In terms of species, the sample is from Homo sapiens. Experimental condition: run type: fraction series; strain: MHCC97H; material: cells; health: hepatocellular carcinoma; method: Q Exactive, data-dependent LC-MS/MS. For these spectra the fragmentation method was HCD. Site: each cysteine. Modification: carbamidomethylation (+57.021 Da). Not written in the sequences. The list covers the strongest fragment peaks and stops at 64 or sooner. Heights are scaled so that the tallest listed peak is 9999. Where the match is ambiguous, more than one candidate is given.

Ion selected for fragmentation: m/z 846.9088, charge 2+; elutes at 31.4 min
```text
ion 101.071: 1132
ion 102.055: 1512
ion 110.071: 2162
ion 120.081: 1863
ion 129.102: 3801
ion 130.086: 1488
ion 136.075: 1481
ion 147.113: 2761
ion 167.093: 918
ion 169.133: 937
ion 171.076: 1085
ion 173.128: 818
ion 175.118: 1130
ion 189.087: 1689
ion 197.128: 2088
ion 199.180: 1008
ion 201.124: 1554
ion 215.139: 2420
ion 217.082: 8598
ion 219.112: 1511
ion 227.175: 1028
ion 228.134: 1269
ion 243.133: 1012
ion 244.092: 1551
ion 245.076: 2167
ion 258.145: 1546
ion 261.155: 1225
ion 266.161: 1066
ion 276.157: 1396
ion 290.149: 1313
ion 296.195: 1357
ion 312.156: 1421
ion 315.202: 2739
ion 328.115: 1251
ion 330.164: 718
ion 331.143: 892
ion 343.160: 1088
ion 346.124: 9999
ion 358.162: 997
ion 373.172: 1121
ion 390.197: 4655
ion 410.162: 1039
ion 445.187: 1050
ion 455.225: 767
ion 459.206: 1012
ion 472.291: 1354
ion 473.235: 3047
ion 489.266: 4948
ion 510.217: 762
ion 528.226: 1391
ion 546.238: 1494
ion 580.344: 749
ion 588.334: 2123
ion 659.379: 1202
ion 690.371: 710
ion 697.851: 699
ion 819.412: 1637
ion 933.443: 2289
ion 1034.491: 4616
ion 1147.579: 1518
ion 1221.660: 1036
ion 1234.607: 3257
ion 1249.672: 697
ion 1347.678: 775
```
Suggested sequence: TDELSLTNCAVVNEK (99%)
Share of listed intensity explained: 68% | Protein match: Vesicle-fusing ATPase (NSF, P46459) | Position in protein: 13-27 | Protein's organism: Homo sapiens | Order taken from the database: T1-D2, N8-A10
Fragment matches:
y1: 147.113
y2: 276.157
y3: 390.197
y4: 489.266
y5: 588.334
y8: 933.443
y9: 1034.491
y10: 1147.579
y11: 1234.607
b2: 217.082
b3: 346.124
b4: 459.206
b5: 546.238
y1-H2O: 129.102
y1-NH3: 130.086
y2-H2O: 258.145
y3-NH3: 373.172
b3-H2O: 328.115
b5-H2O: 528.226
a2: 189.087
LS-CO internal: 173.128
LT-H2O internal: 197.128
LS internal: 201.124
LT internal: 215.139
EL internal: 243.133
NE internal: 244.092
DE internal: 245.076
ELS-H2O internal: 312.156
ELS internal: 330.164
CAV internal: 331.143
VNE internal: 343.160
DEL internal: 358.162
NCAV internal: 445.187
immonium E: 102.055